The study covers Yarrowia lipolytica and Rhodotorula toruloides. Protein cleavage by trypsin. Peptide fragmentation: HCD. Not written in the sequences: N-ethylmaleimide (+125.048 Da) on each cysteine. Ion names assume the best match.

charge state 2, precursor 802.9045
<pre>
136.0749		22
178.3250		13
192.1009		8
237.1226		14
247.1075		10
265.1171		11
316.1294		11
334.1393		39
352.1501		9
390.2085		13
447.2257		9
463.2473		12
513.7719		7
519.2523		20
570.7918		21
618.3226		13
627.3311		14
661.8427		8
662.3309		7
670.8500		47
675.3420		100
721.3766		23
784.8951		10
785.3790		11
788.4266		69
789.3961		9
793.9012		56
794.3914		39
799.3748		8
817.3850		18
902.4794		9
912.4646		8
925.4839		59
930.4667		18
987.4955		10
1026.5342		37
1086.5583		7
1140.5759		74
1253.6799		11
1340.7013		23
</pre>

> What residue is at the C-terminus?
Arginine (R)

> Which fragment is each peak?
390.2085 is y3+ +QSR | 519.2523 is y4+ +E | 618.3226 is y5+ +V | 675.3420 is y6+ +G | 788.4266 is y7+ +L | 925.4839 is y8+ +H | 463.2473 is y8++ | 1026.5342 is y9+ +T | 513.7719 is y9++ | 1140.5759 is y10+ +N | 570.7918 is y10++ | 627.3311 is y11++ +I | 1340.7013 is y12+ +S | 670.8500 is y12++ | 721.3766 is y13++ +T | 265.1171 is b2+ +YT | 352.1501 is b3+ +S | 817.3850 is b7+ | 930.4667 is b8+ +L | 987.4955 is b9+ +G | 1086.5583 is b10+ +V | 661.8427 is y12-H2O++ | 662.3309 is y12-NH3++ | 247.1075 is b2-H2O+ | 334.1393 is b3-H2O+ | 447.2257 is b4-H2O+ | 799.3748 is b7-H2O+ | 912.4646 is b8-H2O+ | 237.1226 is a2+ | 902.4794 is a8+ | 793.9012 is precursor-H2O++ | 794.3914 is precursor-NH3++ | 136.0749 is Y immonium

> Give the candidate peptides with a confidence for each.
#1 YTSINTHLGVEQSR - 0.99

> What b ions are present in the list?
b2, b3, b7, b8, b9 and b10.

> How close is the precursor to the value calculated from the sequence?
With a calculated m/z of 802.9050, the error comes to -0.6 ppm.

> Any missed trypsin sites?
There are none.

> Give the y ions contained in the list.
y3, y4, y5, y6, y7, y8, y9, y10, y11, y12 and y13.